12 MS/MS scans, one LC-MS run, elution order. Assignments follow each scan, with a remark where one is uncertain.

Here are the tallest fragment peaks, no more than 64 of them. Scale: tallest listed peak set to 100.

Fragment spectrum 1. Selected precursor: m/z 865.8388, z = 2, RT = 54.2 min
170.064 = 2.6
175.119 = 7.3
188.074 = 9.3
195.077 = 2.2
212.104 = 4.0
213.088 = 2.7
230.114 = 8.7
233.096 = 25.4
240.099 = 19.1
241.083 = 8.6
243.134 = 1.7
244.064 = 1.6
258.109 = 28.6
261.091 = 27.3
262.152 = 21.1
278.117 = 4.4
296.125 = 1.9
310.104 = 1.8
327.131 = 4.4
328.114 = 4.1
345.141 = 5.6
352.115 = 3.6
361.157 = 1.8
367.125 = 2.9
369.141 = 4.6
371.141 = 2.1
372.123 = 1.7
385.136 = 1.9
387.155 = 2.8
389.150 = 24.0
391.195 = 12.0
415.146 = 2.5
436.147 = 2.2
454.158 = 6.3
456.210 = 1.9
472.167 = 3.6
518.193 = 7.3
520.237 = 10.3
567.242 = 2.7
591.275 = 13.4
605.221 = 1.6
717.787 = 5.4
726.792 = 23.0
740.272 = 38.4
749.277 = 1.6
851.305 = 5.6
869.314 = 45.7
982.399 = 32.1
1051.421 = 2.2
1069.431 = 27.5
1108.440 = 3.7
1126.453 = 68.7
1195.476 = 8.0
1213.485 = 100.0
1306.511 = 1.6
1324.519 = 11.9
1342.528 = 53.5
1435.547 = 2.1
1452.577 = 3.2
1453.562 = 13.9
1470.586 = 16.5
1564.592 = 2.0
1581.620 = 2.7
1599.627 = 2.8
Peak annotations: 175.12 y1, 262.15 y2, 391.20 y3, 520.24 y4, 591.28 y5, 740.27 y6, 869.31 y7, 982.40 y8, 1069.43 y9, 1126.45 y10, 1213.49 y11, 1342.53 y12, 1470.59 y13, 1599.63 y14, 261.09 b2, 389.15 b3, 518.19 b4, 605.22 b5, 749.28 b7, 851.31 y7-18, 1051.42 y9-18, 1108.44 y10-18, 1195.48 y11-18, 1324.52 y12-18, 1452.58 y13-18, 1453.56 y13-17, 726.79 y13-18^2, 1581.62 y14-18, 371.14 b3-18, 372.12 b3-17, 233.10 a2, 361.16 a3, 230.11 internal EQ-28, 240.10 internal EQ-18, 243.13 internal LE, 258.11 internal EQ, 327.13 internal QES-18, 345.14 internal QES, 369.14 internal EQE-18, 387.16 internal EQE
Plausible peptides: {"MEQESGSLEC[+45.9877]AEESR": "good, 90%"}

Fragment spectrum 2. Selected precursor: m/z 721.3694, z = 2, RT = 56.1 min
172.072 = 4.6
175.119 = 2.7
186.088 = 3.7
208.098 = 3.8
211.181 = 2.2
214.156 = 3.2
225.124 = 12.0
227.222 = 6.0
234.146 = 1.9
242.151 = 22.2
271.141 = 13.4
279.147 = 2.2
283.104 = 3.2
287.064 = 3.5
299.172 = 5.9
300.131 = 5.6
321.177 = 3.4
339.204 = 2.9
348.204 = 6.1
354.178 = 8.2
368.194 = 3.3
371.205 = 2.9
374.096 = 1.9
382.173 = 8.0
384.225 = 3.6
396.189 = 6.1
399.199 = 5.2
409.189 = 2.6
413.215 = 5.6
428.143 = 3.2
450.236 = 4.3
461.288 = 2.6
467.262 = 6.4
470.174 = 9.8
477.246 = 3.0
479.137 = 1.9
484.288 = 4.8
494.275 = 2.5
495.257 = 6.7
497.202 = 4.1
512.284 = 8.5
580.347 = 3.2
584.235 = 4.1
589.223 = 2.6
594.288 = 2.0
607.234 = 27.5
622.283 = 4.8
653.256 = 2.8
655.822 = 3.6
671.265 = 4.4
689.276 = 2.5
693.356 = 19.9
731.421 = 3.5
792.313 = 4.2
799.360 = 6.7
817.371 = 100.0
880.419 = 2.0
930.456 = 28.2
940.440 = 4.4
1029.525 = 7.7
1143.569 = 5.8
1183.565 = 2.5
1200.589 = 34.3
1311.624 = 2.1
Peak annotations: 234.15 y2, 321.18 y3, 470.17 y4, 607.23 y5, 817.37 y7, 409.19 y7^2, 930.46 y8, 1029.53 y9, 1143.57 y10, 1200.59 y11, 242.15 b2, 299.17 b3, 413.22 b4, 512.28 b5, 589.22 y5-18, 799.36 y7-18, 1183.57 y11-17, 1311.62 y12-17, 655.82 y12-18^2, 225.12 b2-17, 396.19 b4-17, 494.28 b5-18, 495.26 b5-17, 214.16 a2, 484.29 a5, 172.07 internal GN, 186.09 internal QG, 271.14 internal GNV, 287.06 internal HC[+45.9877], 300.13 internal QGN, 348.20 internal PIH, 374.10 internal HC[+45.9877]S, 384.23 internal GNVI, 399.20 internal QGNV, 461.29 internal IPIH, 497.20 internal PIHC[+45.9877], 584.24 internal PIHC[+45.9877]S, 671.27 internal PIHC[+45.9877]SS
Plausible peptides: {"LQGNVIPIHC[+45.9877]SSK": "good, 90%"}

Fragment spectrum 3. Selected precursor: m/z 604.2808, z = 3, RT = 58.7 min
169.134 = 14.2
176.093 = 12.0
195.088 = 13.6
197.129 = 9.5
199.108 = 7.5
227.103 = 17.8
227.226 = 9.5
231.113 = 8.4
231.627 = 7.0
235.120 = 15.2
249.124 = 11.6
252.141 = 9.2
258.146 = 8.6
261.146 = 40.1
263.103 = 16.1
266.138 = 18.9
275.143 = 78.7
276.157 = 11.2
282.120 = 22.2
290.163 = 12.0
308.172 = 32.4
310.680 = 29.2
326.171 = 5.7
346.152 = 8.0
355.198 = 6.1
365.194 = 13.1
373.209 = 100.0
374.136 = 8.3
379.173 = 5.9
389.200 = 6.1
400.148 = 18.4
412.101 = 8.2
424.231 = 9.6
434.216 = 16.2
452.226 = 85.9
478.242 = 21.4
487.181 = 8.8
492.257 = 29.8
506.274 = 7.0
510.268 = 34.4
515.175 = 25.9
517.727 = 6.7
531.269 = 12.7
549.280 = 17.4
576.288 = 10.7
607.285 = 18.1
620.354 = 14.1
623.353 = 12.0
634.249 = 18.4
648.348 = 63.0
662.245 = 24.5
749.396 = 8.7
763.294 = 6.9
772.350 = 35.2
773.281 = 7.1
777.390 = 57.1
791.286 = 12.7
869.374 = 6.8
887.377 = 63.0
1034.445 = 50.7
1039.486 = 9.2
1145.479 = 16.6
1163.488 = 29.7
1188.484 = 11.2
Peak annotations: 276.16 y2, 373.21 y3, 510.27 y4, 623.35 y5, 772.35 y6, 887.38 y7, 1034.45 y8, 517.73 y8^2, 1163.49 y9, 308.17 b3, 365.19 b4, 452.23 b5, 549.28 b6, 275.14 b6^2, 648.35 b7, 777.39 b8, 389.20 b8^2, 1039.49 b10, 1188.48 b11, 258.15 y2-18, 355.20 y3-18, 492.26 y4-18, 869.37 y7-18, 1145.48 y9-18, 290.16 b3-18, 434.22 b5-18, 531.27 b6-18, 266.14 b6-18^2, 424.23 a5, 620.35 a7, 749.40 a8, 169.13 internal PV-28, 195.09 internal HG, 197.13 internal PV, 199.11 internal PE-28, 227.10 internal PE, 235.12 internal HP, 263.10 internal FD, 282.12 internal HGS, 326.17 internal PVE, 379.17 internal HGSP, 400.15 internal C[+45.9877]IH, 412.10 internal FDC[+45.9877], 515.18 internal DC[+45.9877]IH
Plausible peptides: {"AVHGSPVEFDC[+45.9877]IHPEK": "good, 90%"}

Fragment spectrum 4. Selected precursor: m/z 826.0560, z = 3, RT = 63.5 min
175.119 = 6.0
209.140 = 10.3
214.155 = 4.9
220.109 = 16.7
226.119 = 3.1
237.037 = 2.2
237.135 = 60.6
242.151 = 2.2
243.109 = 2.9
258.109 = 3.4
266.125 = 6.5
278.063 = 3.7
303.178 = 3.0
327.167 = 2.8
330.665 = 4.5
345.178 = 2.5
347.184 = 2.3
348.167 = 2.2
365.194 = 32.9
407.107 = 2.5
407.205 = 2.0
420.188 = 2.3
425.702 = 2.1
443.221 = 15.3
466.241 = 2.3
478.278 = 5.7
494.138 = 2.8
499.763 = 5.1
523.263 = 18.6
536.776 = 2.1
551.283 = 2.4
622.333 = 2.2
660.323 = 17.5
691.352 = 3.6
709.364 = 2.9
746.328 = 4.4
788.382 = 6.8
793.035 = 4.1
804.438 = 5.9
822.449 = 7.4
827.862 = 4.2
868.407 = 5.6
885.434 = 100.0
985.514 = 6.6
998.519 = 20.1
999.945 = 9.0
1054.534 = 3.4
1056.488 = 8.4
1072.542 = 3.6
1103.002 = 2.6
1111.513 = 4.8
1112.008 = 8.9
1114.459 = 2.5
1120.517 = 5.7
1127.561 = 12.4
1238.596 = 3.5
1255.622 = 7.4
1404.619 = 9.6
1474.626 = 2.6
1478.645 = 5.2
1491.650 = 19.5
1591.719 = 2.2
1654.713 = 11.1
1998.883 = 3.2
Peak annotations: 175.12 y1, 303.18 y2, 466.24 y3, 523.26 y4, 660.32 y5, 330.67 y5^2, 788.38 y6, 885.43 y7, 443.22 y7^2, 998.52 y8, 499.76 y8^2, 1127.56 y9, 1255.62 y10, 1404.62 y11, 1491.65 y12, 746.33 y12^2, 1654.71 y13, 827.86 y13^2, 1998.88 y17, 999.95 y17^2, 1056.49 y18^2, 1120.52 y19^2, 793.04 y20^3, 237.14 b2, 365.19 b3, 478.28 b4, 622.33 b6, 709.36 b7, 822.45 b8, 985.51 b9, 1072.54 b10, 536.78 b10^2, 1478.65 b13, 1591.72 b14, 868.41 y7-17, 1238.60 y10-17, 1474.63 y12-17, 1111.51 y19-18^2, 1112.01 y19-17^2, 347.18 b3-18, 348.17 b3-17, 691.35 b7-18, 804.44 b8-18, 1054.53 b10-18, 209.14 a2, 214.16 internal QI-28, 226.12 internal PQ, 237.04 internal SC[+45.9877], 242.15 internal QI, 258.11 internal QE, 266.13 internal HQ, 278.06 internal C[+45.9877]Q, 345.18 internal IGSS, 407.11 internal C[+45.9877]QE, 494.14 internal SC[+45.9877]QE
Plausible peptides: {"VHQIGSSLYSC[+45.9877]QELPQHGYQR": "good, 90%"}

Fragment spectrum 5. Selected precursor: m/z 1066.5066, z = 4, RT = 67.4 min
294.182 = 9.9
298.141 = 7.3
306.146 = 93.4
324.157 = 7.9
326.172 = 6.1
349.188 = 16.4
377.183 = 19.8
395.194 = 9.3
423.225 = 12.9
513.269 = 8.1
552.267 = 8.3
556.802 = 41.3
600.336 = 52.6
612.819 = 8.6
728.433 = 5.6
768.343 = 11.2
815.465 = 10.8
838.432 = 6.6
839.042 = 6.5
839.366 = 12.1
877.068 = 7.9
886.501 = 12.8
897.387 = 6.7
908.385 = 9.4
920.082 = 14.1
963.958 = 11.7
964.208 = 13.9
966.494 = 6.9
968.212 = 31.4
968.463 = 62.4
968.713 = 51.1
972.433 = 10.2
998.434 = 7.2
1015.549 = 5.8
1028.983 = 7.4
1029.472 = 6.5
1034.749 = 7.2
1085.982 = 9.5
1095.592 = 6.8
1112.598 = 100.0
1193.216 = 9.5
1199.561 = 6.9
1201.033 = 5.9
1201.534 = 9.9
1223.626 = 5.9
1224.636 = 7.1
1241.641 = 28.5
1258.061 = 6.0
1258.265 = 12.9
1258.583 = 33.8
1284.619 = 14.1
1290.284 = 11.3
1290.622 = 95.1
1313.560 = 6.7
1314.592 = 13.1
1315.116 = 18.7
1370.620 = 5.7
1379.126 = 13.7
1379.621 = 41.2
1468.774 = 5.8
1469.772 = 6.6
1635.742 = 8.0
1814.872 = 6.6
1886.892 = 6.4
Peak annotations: 600.34 y5, 728.43 y6, 815.47 y7, 886.50 y8, 1015.55 y9, 1112.60 y10, 556.80 y10^2, 1241.64 y11, 1468.77 y13, 1290.28 y33^3, 324.16 b3, 395.19 b4, 1223.63 y11-18, 306.15 b3-18, 377.18 b4-18, 294.18 internal PPV, 298.14 internal PEA, 326.17 internal PVE, 423.23 internal PPVE, 513.27 internal PEASK, 552.27 internal PPVEE, 1224.64 y11-18 iso1, 1469.77 y13 iso1
Plausible peptides: {"EPPAPPVEETDETWEEKEDKLDTENIEPEASKPVEQK": "good, 90%"}

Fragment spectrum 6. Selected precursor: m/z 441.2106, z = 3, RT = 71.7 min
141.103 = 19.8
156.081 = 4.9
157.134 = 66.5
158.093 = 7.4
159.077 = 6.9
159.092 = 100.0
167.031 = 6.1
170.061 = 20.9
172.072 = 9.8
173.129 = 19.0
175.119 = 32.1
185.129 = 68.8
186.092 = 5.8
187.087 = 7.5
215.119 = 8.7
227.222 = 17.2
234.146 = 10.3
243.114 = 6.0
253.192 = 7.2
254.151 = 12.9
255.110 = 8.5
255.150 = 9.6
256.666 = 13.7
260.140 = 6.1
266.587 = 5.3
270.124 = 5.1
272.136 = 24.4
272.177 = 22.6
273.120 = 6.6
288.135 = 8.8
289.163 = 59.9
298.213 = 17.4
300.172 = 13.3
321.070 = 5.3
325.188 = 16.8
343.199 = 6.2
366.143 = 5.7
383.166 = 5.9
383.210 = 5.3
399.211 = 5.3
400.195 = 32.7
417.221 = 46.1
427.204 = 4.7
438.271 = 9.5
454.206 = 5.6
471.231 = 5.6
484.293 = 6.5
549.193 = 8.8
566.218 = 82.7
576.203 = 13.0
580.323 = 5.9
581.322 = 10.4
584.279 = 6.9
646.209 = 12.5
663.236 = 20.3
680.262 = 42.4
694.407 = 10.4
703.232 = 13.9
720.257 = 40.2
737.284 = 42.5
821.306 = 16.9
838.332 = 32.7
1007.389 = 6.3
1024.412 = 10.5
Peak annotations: 175.12 y1, 289.16 y2, 417.22 y3, 566.22 y4, 680.26 y5, 737.28 y6, 838.33 y7, 1024.41 y8, 185.13 b2, 298.21 b3, 484.29 b4, 158.09 y1-17, 272.14 y2-17, 399.21 y3-18, 400.20 y3-17, 549.19 y4-17, 663.24 y5-17, 720.26 y6-17, 821.31 y7-17, 1007.39 y8-17, 157.13 a2, 159.08 internal TG, 172.07 internal GN, 255.11 internal TGN-18, 260.14 internal WT-28, 270.12 internal WT-18, 272.18 internal IW-28, 273.12 internal TGN, 288.14 internal WT, 300.17 internal IW, 321.07 internal GNC[+45.9877], 159.09 imm(W)
Plausible peptides: {"IAIWTGNC[+45.9877]QNR": "good, 90%"}

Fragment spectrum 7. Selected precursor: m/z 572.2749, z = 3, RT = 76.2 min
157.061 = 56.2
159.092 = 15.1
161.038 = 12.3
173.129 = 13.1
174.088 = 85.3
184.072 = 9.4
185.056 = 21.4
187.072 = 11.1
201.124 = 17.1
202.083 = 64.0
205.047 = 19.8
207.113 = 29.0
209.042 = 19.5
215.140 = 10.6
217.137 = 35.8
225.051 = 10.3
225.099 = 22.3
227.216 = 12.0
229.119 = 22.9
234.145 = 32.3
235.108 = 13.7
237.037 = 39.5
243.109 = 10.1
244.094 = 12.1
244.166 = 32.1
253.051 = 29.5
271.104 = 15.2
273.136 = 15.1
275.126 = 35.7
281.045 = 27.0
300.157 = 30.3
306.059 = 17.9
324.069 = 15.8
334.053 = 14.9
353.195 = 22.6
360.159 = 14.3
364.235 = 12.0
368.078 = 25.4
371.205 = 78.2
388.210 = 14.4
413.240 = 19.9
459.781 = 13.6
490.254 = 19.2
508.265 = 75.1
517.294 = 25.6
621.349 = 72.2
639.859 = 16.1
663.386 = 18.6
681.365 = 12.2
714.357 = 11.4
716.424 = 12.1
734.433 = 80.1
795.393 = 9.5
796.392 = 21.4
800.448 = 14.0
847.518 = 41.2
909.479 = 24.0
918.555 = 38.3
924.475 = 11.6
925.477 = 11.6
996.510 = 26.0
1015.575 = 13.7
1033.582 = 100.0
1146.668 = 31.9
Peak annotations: 234.15 y2, 371.21 y3, 508.27 y4, 621.35 y5, 734.43 y6, 847.52 y7, 918.56 y8, 459.78 y8^2, 1033.58 y9, 517.29 y9^2, 1146.67 y10, 202.08 b2, 353.20 y3-18, 490.25 y4-18, 716.42 y6-18, 1015.58 y9-18, 184.07 b2-18, 185.06 b2-17, 271.10 b3-18, 174.09 a2, 187.07 internal DA, 201.12 internal ID-28, 209.04 internal SC[+45.9877]-28, 225.10 internal HS, 229.12 internal ID, 237.04 internal SC[+45.9877], 253.05 internal C[+45.9877]M-28, 275.13 internal HH, 281.05 internal C[+45.9877]M, 300.16 internal IDA, 306.06 internal SSC[+45.9877]-18, 324.07 internal SSC[+45.9877], 360.16 internal MID, 364.24 internal LLH, 368.08 internal SC[+45.9877]M, 388.21 internal LHH, 413.24 internal IDAL
Plausible peptides: {"NSSC[+45.9877]MIDALLLHHSK": "tentative, 45%", "NSSC[+45.9877]MIDALILHHSK": "tentative, 45%"}
The I/L forms fit the peaks equally well.

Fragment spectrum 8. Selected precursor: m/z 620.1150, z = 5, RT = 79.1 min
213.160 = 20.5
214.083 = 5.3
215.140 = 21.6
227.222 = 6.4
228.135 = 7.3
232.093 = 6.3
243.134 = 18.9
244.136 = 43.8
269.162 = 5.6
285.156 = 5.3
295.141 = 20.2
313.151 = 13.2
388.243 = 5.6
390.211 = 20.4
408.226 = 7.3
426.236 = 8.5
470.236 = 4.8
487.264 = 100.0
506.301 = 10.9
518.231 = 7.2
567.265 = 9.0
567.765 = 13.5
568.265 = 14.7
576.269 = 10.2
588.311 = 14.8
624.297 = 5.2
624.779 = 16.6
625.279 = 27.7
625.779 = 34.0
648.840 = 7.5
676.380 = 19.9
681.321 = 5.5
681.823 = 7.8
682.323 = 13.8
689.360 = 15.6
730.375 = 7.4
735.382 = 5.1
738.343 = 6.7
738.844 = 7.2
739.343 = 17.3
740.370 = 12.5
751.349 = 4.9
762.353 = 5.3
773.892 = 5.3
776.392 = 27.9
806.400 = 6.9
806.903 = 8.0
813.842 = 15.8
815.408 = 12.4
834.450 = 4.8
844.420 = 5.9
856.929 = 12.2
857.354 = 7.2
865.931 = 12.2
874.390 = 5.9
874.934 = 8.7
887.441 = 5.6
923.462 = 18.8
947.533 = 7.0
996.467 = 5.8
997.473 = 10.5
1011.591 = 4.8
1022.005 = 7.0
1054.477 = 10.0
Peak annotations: 390.21 y4, 487.26 y5, 244.14 y5^2, 588.31 y6, 689.36 y7, 776.39 y8, 923.46 y9, 213.16 b2, 834.45 b8, 947.53 b9, 648.84 b12^2, 730.38 b13^2, 773.89 b14^2, 874.93 b16^2, 470.24 y5-17, 815.41 b15-18^2, 865.93 b16-18^2, 1022.01 b20-18^2, 215.14 internal TL, 228.14 internal LN, 313.15 internal TPGG, 426.24 internal PGGTL
Plausible peptides: {"VILNDAAHLPHDYSTTPGGTLFSTTPGGTR": "good, 90%"}

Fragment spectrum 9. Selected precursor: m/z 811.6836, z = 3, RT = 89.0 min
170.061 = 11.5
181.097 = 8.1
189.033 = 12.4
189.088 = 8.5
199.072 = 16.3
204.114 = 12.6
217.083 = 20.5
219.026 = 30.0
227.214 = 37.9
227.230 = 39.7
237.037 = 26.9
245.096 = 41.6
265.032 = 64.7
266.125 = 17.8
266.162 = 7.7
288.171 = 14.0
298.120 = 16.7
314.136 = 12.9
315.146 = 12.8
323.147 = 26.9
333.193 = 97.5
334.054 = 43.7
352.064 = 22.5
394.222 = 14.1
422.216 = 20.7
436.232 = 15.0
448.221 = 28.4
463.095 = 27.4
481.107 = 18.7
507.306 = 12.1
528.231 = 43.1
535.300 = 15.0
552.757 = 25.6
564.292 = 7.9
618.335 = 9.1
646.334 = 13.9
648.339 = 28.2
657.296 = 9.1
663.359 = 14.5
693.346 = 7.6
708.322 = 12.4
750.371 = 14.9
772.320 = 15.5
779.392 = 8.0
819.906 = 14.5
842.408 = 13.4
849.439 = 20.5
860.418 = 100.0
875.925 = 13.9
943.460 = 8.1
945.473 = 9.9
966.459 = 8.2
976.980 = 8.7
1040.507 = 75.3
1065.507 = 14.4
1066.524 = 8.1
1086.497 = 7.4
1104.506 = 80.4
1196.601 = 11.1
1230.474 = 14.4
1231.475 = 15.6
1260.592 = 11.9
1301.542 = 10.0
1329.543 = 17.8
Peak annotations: 333.19 y2, 448.22 y3, 648.34 y5, 860.42 y7, 1104.51 y9, 552.76 y9^2, 1260.59 y11, 819.91 y15^2, 976.98 y17^2, 265.03 b2, 352.06 b3, 481.11 b4, 1230.47 b11, 1329.54 b12, 842.41 y7-18, 943.46 y8-64, 1040.51 y9-64, 1086.50 y9-18, 1196.60 y11-64, 334.05 b3-18, 463.10 b4-18, 237.04 a2, 1301.54 a12, 189.09 internal SE-28, 199.07 internal SE-18, 217.08 internal SE, 245.10 internal PM[+15.9949], 266.13 internal GAH, 314.14 internal PDT, 315.15 internal WQ, 323.15 internal GAHG, 528.23 internal PDTVD, 657.30 internal PM[+15.9949]PDTV, 1231.48 b11 iso1
Plausible peptides: {"C[+45.9877]DSEWQLGAHGVPM[+15.9949]PDTVDWK": "good, 90%"}

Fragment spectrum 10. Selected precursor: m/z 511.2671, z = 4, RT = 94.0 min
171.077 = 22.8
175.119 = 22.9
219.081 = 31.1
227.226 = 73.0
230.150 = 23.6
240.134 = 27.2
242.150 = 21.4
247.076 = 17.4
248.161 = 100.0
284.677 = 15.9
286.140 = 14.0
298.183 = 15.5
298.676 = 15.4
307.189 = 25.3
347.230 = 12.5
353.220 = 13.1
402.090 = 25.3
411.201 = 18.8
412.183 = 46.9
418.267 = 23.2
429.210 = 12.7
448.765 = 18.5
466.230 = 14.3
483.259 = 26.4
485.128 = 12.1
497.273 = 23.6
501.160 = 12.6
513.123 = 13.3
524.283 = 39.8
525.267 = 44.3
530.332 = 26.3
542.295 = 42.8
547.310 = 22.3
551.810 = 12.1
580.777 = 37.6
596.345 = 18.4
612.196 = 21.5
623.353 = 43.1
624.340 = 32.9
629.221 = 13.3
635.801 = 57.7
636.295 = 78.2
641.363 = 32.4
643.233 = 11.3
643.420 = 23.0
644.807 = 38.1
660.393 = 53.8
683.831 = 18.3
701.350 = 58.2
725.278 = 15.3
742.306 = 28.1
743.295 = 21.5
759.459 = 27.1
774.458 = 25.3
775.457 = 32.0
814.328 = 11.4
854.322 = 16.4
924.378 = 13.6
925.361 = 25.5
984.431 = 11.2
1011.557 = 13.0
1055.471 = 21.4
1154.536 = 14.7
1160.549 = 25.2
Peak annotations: 248.16 y2, 347.23 y3, 418.27 y4, 547.31 y5, 660.39 y6, 759.46 y7, 448.77 y8^2, 1011.56 y9, 1160.55 y10, 580.78 y10^2, 644.81 y11^2, 701.35 y12^2, 429.21 b4, 542.30 b5, 641.36 b6, 230.15 y2-18, 497.27 y9-18^2, 635.80 y11-18^2, 636.30 y11-17^2, 240.13 b2-17, 411.20 b4-18, 412.18 b4-17, 524.28 b5-18, 525.27 b5-17, 623.35 b6-18, 624.34 b6-17, 242.15 internal LQ, 286.14 internal GDL, 402.09 internal C[+45.9877]DH, 501.16 internal C[+45.9877]DHV
Plausible peptides: {"QKGDLVLQC[+45.9877]DHVIEAVTK": "good, 90%"}

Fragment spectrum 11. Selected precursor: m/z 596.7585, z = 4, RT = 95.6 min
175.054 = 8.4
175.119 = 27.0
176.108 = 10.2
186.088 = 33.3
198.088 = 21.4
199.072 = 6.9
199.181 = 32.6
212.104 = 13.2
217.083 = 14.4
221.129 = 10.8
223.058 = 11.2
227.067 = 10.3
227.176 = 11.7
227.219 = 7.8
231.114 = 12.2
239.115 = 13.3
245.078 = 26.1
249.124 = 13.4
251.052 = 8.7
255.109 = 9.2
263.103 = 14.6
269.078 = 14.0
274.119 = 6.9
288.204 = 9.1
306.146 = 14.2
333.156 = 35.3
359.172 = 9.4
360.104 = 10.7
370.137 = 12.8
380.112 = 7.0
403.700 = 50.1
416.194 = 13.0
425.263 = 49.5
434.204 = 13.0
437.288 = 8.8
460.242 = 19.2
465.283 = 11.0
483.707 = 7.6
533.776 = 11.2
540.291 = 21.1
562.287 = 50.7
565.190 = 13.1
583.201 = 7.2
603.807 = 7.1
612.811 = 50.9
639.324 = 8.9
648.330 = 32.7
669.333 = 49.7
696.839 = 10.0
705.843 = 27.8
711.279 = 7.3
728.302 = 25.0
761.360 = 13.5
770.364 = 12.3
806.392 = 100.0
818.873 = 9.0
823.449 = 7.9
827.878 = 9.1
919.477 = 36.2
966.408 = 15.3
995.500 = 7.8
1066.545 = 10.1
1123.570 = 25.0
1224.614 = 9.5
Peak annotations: 175.12 y1, 288.20 y2, 425.26 y3, 540.29 y4, 669.33 y5, 806.39 y6, 403.70 y6^2, 919.48 y7, 460.24 y7^2, 1066.55 y8, 533.78 y8^2, 1123.57 y9, 562.29 y9^2, 1224.61 y10, 612.81 y10^2, 648.33 y11^2, 705.84 y12^2, 770.36 y13^2, 827.88 y14^2, 186.09 b2, 333.16 b3, 434.20 b4, 583.20 b5, 603.81 y10-18^2, 639.32 y11-18^2, 696.84 y12-18^2, 761.36 y13-18^2, 818.87 y14-18^2, 416.19 b4-18, 565.19 b5-18, 217.08 internal DE-28, 221.13 internal FT-28, 223.06 internal TC[+45.9877]-28, 227.07 internal DE-18, 231.11 internal FT-18, 245.08 internal DE, 249.12 internal FT, 251.05 internal TC[+45.9877], 263.10 internal FD, 306.15 internal TGF, 360.10 internal DED
Plausible peptides: {"NAFTC[+45.9877]FDEDATGFIHEDHLR": "good, 90%"}

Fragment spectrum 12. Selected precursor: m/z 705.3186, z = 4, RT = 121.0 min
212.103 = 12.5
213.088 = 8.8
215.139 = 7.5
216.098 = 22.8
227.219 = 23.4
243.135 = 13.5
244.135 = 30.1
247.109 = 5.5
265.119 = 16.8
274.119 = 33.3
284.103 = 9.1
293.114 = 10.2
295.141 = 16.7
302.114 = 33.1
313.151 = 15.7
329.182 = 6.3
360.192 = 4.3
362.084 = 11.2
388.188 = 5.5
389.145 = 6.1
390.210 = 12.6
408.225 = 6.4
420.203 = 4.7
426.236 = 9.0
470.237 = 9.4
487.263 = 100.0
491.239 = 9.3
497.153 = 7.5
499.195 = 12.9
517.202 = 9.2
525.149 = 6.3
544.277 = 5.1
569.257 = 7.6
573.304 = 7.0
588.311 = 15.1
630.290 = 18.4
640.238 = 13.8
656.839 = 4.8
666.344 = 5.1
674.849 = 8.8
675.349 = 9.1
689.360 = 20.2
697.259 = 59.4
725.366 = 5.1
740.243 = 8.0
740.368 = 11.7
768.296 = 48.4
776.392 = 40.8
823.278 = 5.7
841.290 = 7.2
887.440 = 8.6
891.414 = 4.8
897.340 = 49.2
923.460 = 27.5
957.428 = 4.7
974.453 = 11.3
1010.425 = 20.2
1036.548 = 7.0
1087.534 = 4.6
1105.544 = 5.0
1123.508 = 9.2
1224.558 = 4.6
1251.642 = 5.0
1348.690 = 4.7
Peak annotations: 390.21 y4, 487.26 y5, 244.14 y5^2, 588.31 y6, 689.36 y7, 776.39 y8, 923.46 y9, 1036.55 y10, 1251.64 y13, 1348.69 y14, 674.85 y14^2, 725.37 y15^2, 302.11 b2, 389.15 b3, 517.20 b4, 630.29 b5, 470.24 y5-17, 284.10 b2-18, 499.20 b4-18, 274.12 a2, 212.10 internal PGG, 213.09 internal PD, 215.14 internal TL, 216.10 internal SQ, 313.15 internal TPGG, 329.18 internal SQL, 362.08 internal PDC[+45.9877], 426.24 internal SQLP, 525.15 internal PDC[+45.9877]Y, 573.30 internal PGGTLF, 740.24 internal PDC[+45.9877]YSQ, 675.35 y14^2 iso1
Plausible peptides: {"DWSQLPDC[+45.9877]YSQTPGGTLFSTTPGGTR": "good, 90%"}

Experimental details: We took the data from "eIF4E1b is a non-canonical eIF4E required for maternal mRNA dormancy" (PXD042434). Taxon: Danio rerio. Cleavage enzyme: trypsin. The peptide ions were fragmented by HCD.